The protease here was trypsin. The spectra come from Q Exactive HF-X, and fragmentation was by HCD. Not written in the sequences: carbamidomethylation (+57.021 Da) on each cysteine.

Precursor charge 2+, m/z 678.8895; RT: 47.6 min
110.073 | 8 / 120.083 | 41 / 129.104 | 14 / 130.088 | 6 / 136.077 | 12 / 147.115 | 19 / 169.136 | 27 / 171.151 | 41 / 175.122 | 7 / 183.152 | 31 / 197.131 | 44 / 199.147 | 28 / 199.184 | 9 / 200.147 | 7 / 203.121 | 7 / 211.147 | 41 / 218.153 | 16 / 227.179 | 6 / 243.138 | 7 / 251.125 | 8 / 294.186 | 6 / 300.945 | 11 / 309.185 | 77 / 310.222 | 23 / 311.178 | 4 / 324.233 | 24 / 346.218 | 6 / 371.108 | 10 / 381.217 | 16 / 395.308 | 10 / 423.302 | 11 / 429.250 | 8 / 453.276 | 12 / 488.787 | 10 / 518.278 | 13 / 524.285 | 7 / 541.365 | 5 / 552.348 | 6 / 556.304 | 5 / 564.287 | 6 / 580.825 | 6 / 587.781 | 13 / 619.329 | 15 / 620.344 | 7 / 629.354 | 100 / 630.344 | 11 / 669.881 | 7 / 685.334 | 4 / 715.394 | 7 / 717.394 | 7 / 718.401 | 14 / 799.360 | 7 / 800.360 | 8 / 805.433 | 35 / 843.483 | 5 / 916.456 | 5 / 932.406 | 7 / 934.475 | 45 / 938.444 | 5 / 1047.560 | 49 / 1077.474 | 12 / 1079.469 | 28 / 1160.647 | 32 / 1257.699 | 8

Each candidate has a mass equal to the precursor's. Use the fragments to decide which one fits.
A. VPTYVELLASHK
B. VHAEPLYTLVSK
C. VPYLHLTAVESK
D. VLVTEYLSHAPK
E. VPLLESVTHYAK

Answer: E, VPLLESVTHYAK. Totals of matched b and y ions: 6 for A, 3 for B, 6 for C, 3 for D and 17 for E.

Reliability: confident
Fragment matches: 629.354 [y11++] | 1047.560 [y9] | 934.475 [y8] | 197.131 [b2] | 211.147 [internal-PL] | 805.433 [y7] | 1160.647 [y10] | 183.152 [internal-PL-CO] | 169.136 [a2] | 324.233 [internal-PLL] | 147.115 [y1] | 381.217 [y3] | 218.153 [y2] | 619.329 [y5] | 718.401 [y6] | 129.104 [y1-H2O] | 518.278 [y4] | 453.276 [internal-PLLE] | 136.077 [imm(Y)] | 423.302 [b4] | 395.308 [a4] | 488.787 [b9++] | 199.184 [internal-LL-CO] | 110.073 [imm(H)] | 1257.699 [y11] | 620.344 [y11-H2O++] | 243.138 [internal-LE] | 669.881 [prec-H2O++] | 524.285 [y9++] | 227.179 [internal-LL] | 130.088 [y1-NH3] | 580.825 [y10++] | 552.348 [b5] | 916.456 [y8-H2O]